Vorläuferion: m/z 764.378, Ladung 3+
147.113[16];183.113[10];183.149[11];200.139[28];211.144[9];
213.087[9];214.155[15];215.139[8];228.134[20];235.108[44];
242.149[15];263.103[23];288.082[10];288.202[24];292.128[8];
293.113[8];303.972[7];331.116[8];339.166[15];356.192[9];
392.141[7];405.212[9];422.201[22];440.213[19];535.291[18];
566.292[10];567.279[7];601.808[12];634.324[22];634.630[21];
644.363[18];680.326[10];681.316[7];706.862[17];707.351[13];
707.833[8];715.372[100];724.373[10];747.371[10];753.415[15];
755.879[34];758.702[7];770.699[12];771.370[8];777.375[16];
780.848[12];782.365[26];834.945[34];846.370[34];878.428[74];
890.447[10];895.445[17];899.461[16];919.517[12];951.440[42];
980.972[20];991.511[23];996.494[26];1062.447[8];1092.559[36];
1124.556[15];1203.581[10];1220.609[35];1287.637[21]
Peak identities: y1 147.113; y6 644.363; y8 919.517; y14 2+ 753.415; y15 2+ 834.945; y16 2+ 899.461; y16-H2O 2+ 890.447; prec-NH3 3+ 758.702
Sequence: AGSDYEYSEGTLVFKPGETLK - probable, 90%
Molecular formula: C103H155N23O36
Share of listed intensity explained: 11%
Backbone bonds with an ion: 6 of 20
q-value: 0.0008
Protein match: Sodium/calcium exchanger 1 (SLC8A2, E1B7D0)
Species: Bos taurus
Residues the ladder does not order: A1-Y5, S8-V13, F14-K15, P16-L20
Likely co-fragmented peptide: QLYQTLTDYDIR (2+), giving b2 242.149; y2 288.202; b3 405.212; y4 566.292; b5 634.324; y5 681.316; y6 782.365; y8 996.494; y9 1124.556

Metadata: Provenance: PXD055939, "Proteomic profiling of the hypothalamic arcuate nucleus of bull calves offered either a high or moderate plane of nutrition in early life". Origin (species): Bos taurus. Recorded for this sample: material: hypothalamic arcuate nucleus. Enzyme: trypsin. For these measurements the instrument was Q Exactive HF and fragmentation was done by HCD.